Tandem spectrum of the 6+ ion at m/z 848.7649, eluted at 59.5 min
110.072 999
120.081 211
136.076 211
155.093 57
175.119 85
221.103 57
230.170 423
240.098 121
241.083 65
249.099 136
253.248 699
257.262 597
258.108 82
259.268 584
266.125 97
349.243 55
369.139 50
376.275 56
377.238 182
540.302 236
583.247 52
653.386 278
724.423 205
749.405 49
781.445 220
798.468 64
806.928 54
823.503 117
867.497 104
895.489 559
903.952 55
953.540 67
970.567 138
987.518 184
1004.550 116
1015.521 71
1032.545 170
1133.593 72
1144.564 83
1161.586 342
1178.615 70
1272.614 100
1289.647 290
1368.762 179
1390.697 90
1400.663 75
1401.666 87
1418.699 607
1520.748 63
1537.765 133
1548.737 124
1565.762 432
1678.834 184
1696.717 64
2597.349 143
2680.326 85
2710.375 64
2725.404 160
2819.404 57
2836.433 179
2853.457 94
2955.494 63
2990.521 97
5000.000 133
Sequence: (tmt)-FYLAGNHEQEFLQYQHQQGGK(tmt)QEQENEGNNIFSGFK(tmt)R
Confidence: 99%
PTMs: a TMT 6/10/11-plex tag on the N-terminus, a TMT 6/10/11-plex tag on K21 and a TMT 6/10/11-plex tag on K36
Elemental formula: C218[13C]12H339N60[15N]3O68
Precursor mass error: +2.7 ppm
Share of listed intensity explained: 71%
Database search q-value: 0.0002
Interpreted peaks: 110.07: H immonium | 1418.70: b(10) | 895.49: b(6) | 1565.76: b(11) | 230.17: whole tag | 1161.59: b(8) | 1289.65: b(9) | 653.39: b(3) | 540.30: b(2) | 781.45: b(5) | 120.08: F immonium | 136.08: Y immonium | 724.42: b(4) | 1678.83: b(12) | 377.24: b(1) | 2836.43: y(21)-NH3 | 1368.76: y(10) | 1032.55: b(7) | 2725.40: y(20) | 2597.35: y(19) | 970.57: y(6) | 1537.77: a(11) | 1548.74: b(11)-NH3 | 240.10: EQ-H2O internal | 823.50: y(5) | 1004.55: a(7) | 867.50: a(6) | 1272.61: b(9)-NH3 | 266.13: QH internal | 2990.52: y(22) | 2853.46: y(21) | 1390.70: a(10) | 1401.67: b(10)-NH3 | 175.12: y(1) | 1144.56: b(8)-NH3 | 258.11: EQ internal | 1133.59: a(8) | 1015.52: b(7)-NH3 | 953.54: y(6)-NH3 | 349.24: a(1) | 903.95: b(13)++ | 749.41: y(11)++

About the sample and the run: The sample comes from Lathyrus oleraceus subsp. oleraceus. Recorded for this sample: material: seed protein isolate. Proteins were digested with trypsin. Spectrometer: Q Exactive.